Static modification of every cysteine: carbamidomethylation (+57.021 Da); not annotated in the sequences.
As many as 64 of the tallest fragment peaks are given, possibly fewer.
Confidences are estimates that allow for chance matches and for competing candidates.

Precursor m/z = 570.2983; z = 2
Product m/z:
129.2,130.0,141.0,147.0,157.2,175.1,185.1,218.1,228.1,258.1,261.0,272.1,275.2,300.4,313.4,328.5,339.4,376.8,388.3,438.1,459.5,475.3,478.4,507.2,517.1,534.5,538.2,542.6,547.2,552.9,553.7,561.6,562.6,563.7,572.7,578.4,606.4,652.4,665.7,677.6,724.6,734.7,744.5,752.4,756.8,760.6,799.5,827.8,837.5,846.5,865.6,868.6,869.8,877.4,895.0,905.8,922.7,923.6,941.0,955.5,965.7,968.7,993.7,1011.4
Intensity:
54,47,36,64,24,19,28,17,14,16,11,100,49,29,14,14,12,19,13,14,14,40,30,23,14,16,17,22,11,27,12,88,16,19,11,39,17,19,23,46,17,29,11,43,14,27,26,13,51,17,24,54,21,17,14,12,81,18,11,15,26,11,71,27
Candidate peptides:
- RDYVMSLGAK - secure, 99%
Modifications: none
Molecular formula: C49H82N14O15S
Calculated mass: 1138.5805 Da
Precursor error: +1.4 ppm
Source protein: Alcohol dehydrogenase (adhA, Q49134)
Protein's organism: Methylorubrum extorquens
Order not fixed by the main ion series: R1-D2, Y3-V4
Fragment annotation: 147.0 y1 | 218.1 y2 | 275.2 y3 | 388.3 y4 | 475.3 y5 | 606.4 y6 | 868.6 y8 | 272.1 b2 | 534.5 b4 | 752.4 b6 | 865.6 b7 | 922.7 b8 | 993.7 b9 | 129.2 a1 or y1-H2O | 561.6 precursor-H2O 2+ | 869.8 y8 isotope | 923.6 b8 isotope

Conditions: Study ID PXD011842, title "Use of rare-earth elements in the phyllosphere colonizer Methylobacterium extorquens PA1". In terms of species, the sample is from Methylorubrum extorquens PA1. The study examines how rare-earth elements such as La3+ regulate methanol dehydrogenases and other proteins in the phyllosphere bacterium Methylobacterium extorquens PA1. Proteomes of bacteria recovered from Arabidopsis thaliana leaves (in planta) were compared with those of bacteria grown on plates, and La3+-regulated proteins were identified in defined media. Sample conditions: strain: PA1; material: bacterial cells. Digestion protease: trypsin. Instrument: Orbitrap Fusion; fragmentation: HCD. Low-resolution MS/MS; allow 0.5 m/z on fragment masses.